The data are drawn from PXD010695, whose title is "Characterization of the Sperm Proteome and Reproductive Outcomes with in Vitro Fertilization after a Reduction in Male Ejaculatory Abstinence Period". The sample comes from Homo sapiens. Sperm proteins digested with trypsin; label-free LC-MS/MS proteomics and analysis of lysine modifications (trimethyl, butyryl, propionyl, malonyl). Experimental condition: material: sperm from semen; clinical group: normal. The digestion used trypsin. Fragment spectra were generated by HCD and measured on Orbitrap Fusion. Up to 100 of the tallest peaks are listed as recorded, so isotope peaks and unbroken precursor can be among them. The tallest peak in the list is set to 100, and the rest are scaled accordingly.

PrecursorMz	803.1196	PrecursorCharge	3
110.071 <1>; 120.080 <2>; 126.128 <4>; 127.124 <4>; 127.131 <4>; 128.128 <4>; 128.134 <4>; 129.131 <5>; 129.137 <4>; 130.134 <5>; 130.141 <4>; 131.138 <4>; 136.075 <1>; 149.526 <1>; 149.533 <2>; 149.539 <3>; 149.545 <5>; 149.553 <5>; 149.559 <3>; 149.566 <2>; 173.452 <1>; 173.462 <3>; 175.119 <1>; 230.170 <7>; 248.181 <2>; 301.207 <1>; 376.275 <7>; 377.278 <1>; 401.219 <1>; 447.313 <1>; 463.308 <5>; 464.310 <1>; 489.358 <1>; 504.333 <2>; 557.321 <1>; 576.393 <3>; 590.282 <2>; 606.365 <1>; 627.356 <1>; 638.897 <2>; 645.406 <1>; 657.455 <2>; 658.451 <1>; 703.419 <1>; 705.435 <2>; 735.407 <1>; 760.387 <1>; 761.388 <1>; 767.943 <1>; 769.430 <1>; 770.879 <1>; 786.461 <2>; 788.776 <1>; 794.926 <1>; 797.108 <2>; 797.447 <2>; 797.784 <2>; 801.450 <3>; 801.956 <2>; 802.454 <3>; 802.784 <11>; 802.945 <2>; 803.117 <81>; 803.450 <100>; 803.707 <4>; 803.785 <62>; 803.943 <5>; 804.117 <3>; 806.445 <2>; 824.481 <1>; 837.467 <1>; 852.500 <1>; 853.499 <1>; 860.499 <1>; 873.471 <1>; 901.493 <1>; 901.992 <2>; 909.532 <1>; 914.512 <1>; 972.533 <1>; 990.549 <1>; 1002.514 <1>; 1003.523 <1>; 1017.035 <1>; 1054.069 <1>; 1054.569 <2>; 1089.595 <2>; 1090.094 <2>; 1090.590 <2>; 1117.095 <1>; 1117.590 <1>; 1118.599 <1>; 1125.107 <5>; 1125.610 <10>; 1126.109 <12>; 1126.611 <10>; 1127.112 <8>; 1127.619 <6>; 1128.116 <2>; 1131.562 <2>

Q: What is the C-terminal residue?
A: That is lysine (K).

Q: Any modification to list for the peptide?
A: Yes. The peptide carries the following: a TMT 6/10/11-plex tag on the N-terminus, carbamidomethylation on C2, a TMT 6/10/11-plex tag on K10 and a TMT 6/10/11-plex tag on K15.

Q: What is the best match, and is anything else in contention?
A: [TMT6plex]-AC[Carbamidomethyl]EVALEEIK[TMT6plex]AETEK[TMT6plex]
Estimated confidence: 0.99

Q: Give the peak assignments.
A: 803.45 -> prec(3+) M+1, 803.12 -> prec(3+), 803.79 -> prec(3+) M+2, 376.28 -> y1, 230.17 -> cleaved tag, 130.13 -> reporter ion, 129.13 -> reporter ion, 127.13 -> reporter ion, 130.14 -> reporter ion, 131.14 -> reporter ion, 128.13 -> reporter ion, 128.13 -> reporter ion, 126.13 -> reporter ion, 129.14 -> reporter ion, 127.12 -> reporter ion, 804.12 -> prec(3+) M+3, 801.45 -> b10(2+), 638.90 -> y7(2+), 1131.56 -> b8, 797.78 -> prec-18(3+) M+2, 1054.57 -> y14(2+) M+1, 801.96 -> b10(2+) M+1, 806.45 -> y5, 901.99 -> b12(2+) M+1, 797.45 -> prec-18(3+) M+1, 590.28 -> b3, 797.11 -> prec-18(3+), 767.94 -> y9(2+), 377.28 -> y1 M+1, 760.39 -> b5, 901.49 -> b12(2+), 301.21 -> b1, 1054.07 -> y14(2+), 606.37 -> y3, 909.53 -> y12(2+), 1002.51 -> b7, 735.41 -> y4, 824.48 -> y10(2+), 761.39 -> b5 M+1, 703.42 -> y8(2+), 873.47 -> b6, 1003.52 -> b7 M+1

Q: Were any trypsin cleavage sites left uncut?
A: Missed cleavage count: 1; located after K10.